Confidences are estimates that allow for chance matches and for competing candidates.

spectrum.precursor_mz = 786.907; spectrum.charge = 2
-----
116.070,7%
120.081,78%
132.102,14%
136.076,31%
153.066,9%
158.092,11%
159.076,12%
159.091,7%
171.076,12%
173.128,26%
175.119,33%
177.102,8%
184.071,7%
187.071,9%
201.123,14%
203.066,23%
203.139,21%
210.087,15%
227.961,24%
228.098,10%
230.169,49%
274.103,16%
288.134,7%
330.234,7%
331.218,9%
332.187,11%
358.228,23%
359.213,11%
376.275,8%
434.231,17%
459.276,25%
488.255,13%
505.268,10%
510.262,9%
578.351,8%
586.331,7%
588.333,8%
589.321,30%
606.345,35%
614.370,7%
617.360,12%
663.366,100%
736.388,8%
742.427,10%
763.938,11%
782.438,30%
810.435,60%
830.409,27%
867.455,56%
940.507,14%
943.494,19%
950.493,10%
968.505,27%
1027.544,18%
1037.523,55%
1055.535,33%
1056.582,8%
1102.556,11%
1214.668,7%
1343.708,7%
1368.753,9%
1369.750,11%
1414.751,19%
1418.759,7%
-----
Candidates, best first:
1. [TMT6plex]-QTFGFGTSISDAL, confident, 99%
PTMs: a TMT 6/10/11-plex tag on the N-terminus; Calculated monoisotopic mass: 1571.8034 Da; Cleavages seen: 10 of 12; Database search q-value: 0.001; Neutral mass: 1571.799 Da
Matched peaks: 120.081 F immonium, 132.102 y1, 159.076 int(GT), 173.128 int(SI-CO), 187.071 int(DA), 201.123 int(SI), 203.066 int(SD), 203.139 y2, 230.169 cleaved tag, 274.103 int(SDA), 330.234 a1, 358.228 b1, 459.276 b2, 578.351 a3, 588.333 b3-H2O, 589.321 b3-NH3, 606.345 b3, 663.366 b4, 782.438 a5, 810.435 b5, 867.455 b6, 940.507 a7, 950.493 b7-H2O, 968.505 b7, 1027.544 a8, 1037.523 b8-H2O, 1055.535 b8

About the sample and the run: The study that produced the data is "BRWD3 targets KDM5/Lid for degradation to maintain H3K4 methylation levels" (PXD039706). The origin of the sample is Drosophila melanogaster. Experimental condition: material: embryos; time: 18-24 h after egg laying; extract: anti-HA immunoprecipitation; mixed conditions: BRWD3-HA IP and Oregon-R control IP, 3 replicates each. Proteolysis was carried out with trypsin. Acquisition details: instrument Orbitrap Fusion, fragmentation HCD.